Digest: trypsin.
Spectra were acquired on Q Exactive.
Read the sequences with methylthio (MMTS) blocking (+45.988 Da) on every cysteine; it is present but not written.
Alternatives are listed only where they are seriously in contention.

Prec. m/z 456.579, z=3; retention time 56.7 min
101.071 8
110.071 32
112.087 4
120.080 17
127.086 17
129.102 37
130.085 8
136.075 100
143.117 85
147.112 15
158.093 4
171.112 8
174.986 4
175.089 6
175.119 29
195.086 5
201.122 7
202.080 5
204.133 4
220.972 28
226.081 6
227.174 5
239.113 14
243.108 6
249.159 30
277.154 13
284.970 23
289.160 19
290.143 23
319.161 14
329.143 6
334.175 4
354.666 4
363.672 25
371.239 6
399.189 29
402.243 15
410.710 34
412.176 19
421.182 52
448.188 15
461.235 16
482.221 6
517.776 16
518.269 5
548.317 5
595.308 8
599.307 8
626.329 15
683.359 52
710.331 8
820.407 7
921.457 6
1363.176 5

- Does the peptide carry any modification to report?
  No modification to report.

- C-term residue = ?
  R (arginine).

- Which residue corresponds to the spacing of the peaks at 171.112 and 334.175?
  Gap of 163.063 observed, consistent with residue mass 163.063 for tyrosine (Y).

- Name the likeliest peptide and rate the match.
  GIYLTHGSHLGGR (very strong)

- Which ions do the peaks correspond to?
  136.075 is Y immonium, 143.117 is a2+, 683.359 is y7+, 410.710 is y8++, 110.071 is H immonium, 249.159 is int(IY-CO), 175.119 is y1+, 289.160 is y3+, 517.776 is y10++, 461.235 is y9++, 402.243 is y4+, 626.329 is y6+, 239.113 is int(TH), 277.154 is int(IY), 599.307 is y11++, 171.112 is b2+, 820.407 is y8+, 921.457 is y9+, 195.086 is int(HG), 158.093 is y1-NH3+, 334.175 is b3+, 112.087 is R-NH3 immonium